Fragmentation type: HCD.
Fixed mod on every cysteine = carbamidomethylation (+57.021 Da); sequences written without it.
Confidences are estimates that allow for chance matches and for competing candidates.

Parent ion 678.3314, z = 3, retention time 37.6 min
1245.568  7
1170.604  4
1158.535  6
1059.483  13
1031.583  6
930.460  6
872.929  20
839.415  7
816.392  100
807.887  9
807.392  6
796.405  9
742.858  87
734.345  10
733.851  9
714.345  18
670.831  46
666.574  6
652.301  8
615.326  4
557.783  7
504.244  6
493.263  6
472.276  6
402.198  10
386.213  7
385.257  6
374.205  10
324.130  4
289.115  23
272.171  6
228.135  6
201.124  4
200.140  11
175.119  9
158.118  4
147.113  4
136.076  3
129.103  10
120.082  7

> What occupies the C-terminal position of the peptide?
Arginine, R.

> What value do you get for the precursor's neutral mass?
2031.972 Da; that is (m/z − 1.00728) times 3.

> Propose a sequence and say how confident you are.
SSNLFGSPEEATPSSRPNR (prob. 99%)

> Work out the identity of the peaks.
* 120.082 = imm F
* 175.119 = y1
* 200.140 = int(NL-CO)
* 228.135 = int(NL)
* 289.115 = b3
* 374.205 = a4
* 386.213 = y3
* 402.198 = b4
* 493.263 = y9 2+
* 557.783 = y10 2+
* 670.831 = y12 2+
* 714.345 = y13 2+
* 733.851 = y14-H2O 2+
* 734.345 = y14-NH3 2+
* 742.858 = y14 2+
* 796.405 = y7-NH3
* 807.392 = y15-H2O 2+
* 807.887 = y15-NH3 2+
* 816.392 = y15 2+
* 872.929 = y16 2+